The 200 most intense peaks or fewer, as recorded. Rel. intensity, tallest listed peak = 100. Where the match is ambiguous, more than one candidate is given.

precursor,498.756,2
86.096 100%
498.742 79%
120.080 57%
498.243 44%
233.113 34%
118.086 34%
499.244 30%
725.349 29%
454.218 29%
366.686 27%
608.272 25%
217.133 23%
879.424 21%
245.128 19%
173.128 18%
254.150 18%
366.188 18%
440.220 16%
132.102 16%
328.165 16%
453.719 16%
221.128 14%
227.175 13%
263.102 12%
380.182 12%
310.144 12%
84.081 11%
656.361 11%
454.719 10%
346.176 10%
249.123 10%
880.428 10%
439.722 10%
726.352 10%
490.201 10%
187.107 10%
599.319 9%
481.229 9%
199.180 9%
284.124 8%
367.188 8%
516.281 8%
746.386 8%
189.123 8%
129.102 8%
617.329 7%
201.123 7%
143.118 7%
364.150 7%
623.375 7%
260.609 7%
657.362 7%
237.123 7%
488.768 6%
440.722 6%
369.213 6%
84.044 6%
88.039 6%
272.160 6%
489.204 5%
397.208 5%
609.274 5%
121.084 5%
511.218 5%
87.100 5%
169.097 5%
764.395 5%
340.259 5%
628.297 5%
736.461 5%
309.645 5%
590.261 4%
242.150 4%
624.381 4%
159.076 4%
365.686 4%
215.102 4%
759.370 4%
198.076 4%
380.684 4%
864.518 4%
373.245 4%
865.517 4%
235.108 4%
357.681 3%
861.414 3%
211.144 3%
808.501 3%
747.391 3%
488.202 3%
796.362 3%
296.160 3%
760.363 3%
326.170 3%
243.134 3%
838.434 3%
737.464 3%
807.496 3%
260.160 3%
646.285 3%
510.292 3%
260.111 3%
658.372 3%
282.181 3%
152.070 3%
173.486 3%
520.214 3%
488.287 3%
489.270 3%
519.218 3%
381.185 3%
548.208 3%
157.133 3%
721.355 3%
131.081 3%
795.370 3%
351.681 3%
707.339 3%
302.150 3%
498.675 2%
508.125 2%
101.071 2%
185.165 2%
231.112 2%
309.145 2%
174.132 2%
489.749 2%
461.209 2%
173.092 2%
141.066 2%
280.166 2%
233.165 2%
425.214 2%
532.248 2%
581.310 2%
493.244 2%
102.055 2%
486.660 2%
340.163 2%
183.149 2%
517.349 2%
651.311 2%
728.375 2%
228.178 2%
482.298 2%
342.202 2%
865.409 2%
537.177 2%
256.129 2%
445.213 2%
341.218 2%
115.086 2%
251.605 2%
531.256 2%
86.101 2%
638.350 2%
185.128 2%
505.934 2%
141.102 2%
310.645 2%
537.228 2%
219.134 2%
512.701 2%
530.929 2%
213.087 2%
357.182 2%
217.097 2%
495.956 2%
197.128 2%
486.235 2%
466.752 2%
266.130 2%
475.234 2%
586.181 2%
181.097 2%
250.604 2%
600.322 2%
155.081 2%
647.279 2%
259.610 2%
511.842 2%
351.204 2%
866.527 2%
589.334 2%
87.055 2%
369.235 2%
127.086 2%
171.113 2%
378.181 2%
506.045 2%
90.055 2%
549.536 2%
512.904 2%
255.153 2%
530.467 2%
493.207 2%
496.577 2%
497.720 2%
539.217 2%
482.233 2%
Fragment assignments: y_1 +V 118.09 | y_2 +D 233.11 | y_3 +F 380.18 | y_4 +T 481.23 | y_5 +F 628.30 | y_6 +P 725.35 | y_7 +L 838.43 | b_2 +AS 159.08 | b_3 +L 272.16 | b_4 +P 369.21 | b_5 +F 516.28 | b_6 +T 617.33 | b_7 +F 764.40 | b_8 +D 879.42 | y_2-H2O 215.10 | y_6-H2O 707.34 | b_2-H2O 141.07 | b_3-H2O 254.15 | b_4-H2O 351.20 | b_6-H2O 599.32 | b_7-H2O 746.39 | b_8-H2O 861.41 | a_2 131.08 | a_4 341.22 | a_5 488.29 | a_6 589.33 | prec-H2O 2+ 489.75 | int(PFT-H2O) 328.17 | int(PFT) 346.18 | int(TFD) 364.15 | int(PFTF) 493.24 | int(FTFD) 511.22 | int(PFTFD) 608.27 | imm L/I 86.10 | imm D 88.04 | imm F 120.08 | imm L/I 13C 87.10 | imm F 13C 121.08 | b_3-H2O 13C 255.15 | y_3 13C 381.19 | y_4 13C 482.23 | b_6-H2O 13C 600.32 | int(PFTFD) 13C 609.27 | y_6 13C 726.35 | b_7-H2O 13C 747.39 | b_8 13C 880.43
Possible peptides:
1. ASLPFTFDV, 0.99
Modified residues: none
Chemical formula: C48H69N9O14
Calculated monoisotopic mass: 995.4964 Da
Share of listed intensity explained: 38%
Backbone bonds with an ion: 7 of 8
Residues the ladder does not order: A1-S2

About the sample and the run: Origin (species): Homo sapiens. Experimental condition: run type: fraction series; strain: SK-N-MC expressing HLA-A*02:01; material: cells; health: Ewing sarcoma; treatment: interferon gamma; dose: 100 IU/mL; time: 24 h; extract: HLA class I peptides (bb7.2 immunoprecipitation); fraction: 6. There was no protease digestion in this experiment. Spectra were recorded on Orbitrap Fusion using HCD fragmentation.